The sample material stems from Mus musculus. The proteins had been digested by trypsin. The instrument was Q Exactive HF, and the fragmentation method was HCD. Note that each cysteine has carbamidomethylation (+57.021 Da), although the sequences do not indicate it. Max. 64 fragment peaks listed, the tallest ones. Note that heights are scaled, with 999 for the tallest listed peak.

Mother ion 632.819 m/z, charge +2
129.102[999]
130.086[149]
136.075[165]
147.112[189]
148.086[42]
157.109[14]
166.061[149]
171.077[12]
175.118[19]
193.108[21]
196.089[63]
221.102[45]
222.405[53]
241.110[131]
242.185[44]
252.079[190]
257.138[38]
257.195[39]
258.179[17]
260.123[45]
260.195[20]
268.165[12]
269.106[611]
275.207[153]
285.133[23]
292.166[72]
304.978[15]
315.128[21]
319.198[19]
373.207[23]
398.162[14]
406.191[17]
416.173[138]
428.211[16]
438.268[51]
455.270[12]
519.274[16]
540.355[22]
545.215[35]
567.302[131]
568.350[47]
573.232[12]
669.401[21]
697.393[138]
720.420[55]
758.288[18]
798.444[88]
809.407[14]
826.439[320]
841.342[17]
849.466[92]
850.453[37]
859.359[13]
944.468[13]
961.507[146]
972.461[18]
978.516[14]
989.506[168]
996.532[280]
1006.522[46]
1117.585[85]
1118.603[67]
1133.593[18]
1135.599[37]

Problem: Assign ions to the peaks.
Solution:
129.102	y1-H2O
130.086	y1-NH3
147.112	y1
241.110	a2
257.195	y2-H2O
258.179	y2-NH3
269.106	b2
275.207	y2
398.162	b3-H2O
416.173	b3
545.215	b4
567.302	y10(2+)
720.420	y7
758.288	b7-H2O
849.466	y8
978.516	y9-H2O
996.532	y9
1133.593	y10

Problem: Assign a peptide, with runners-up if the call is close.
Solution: MHFESGSTLKK (confidence 0.99)
Likely co-fragmented peptide: RIQGIEEYKK, charge 2, m/z 632.35; its peaks: y3 438.268, b4 455.270, b6 697.393, b7 826.439, b8 989.506